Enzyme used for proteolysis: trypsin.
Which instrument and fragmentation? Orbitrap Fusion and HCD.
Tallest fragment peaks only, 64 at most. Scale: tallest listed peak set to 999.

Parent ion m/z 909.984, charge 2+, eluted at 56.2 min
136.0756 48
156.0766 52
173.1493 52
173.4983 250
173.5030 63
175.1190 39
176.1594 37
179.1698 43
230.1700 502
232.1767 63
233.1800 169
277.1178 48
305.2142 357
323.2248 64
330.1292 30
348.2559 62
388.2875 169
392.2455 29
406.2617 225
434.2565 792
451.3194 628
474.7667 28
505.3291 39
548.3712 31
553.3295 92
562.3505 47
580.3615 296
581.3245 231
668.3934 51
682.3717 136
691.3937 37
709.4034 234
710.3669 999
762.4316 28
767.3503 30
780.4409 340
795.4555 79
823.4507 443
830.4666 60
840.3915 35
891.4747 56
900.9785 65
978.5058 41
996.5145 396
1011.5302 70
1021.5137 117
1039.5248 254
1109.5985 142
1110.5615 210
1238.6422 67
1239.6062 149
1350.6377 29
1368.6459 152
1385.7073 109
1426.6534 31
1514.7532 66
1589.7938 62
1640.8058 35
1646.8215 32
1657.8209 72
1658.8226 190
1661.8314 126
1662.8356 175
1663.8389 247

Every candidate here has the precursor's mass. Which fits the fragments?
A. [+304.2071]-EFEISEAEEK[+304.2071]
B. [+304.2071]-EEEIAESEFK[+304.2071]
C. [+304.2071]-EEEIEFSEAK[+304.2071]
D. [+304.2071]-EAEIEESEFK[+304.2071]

A, peptide [+304.2071]-EFEISEAEEK[+304.2071].

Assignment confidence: 0.99
Peak assignments:
| m/z | ion |
|---|---|
| 451.32 | y1 |
| 580.36 | y2 |
| 709.40 | y3 |
| 780.44 | y4 |
| 996.51 | y6 |
| 1109.60 | y7 |
| 1238.64 | y8 |
| 1385.71 | y9 |
| 434.26 | b1 |
| 581.32 | b2 |
| 710.37 | b3 |
| 823.45 | b4 |
| 1039.52 | b6 |
| 1110.56 | b7 |
| 1239.61 | b8 |
| 1368.65 | b9 |
| 562.35 | y2-H2O |
| 691.39 | y3-H2O |
| 762.43 | y4-H2O |
| 891.47 | y5-H2O |
| 978.51 | y6-H2O |
| 1021.51 | b6-H2O |
| 1350.64 | b9-H2O |
| 406.26 | a1 |
| 553.33 | a2 |
| 682.37 | a3 |
| 795.46 | a4 |
| 1011.53 | a6 |
| 900.98 | p-H2O++ |
| 277.12 | internal-FE |
| 330.13 | internal-EAE |
| 305.21 | whole tag |